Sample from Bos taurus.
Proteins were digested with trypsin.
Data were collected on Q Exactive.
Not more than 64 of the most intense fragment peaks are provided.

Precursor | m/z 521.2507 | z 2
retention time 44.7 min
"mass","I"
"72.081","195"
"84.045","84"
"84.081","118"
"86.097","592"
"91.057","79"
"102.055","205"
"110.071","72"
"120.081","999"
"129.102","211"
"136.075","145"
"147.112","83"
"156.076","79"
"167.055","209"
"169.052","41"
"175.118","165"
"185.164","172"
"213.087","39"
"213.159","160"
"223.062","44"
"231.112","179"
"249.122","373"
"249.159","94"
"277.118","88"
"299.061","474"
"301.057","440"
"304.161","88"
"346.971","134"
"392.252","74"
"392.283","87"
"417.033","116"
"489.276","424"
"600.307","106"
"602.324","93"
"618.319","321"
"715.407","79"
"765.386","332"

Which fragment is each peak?
175.12: y1, 489.28: y4, 618.32: y5, 765.39: y6, 277.12: b2, 600.31: y5-H2O, 102.06: a1, 249.12: a2, 84.05: immonium E-H2O, 86.10: immonium L/I, 120.08: immonium F

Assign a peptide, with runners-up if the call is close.
EFFESNIR - 95%

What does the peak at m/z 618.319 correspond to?
The peak at m/z 618.319 is the ion y5, which here means the last 5 residues (ESNIR), charge 1+.

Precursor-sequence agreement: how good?
The calculated m/z is 521.2536, so the error is -5.6 ppm.

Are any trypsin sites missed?
None present.

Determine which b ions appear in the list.
b2.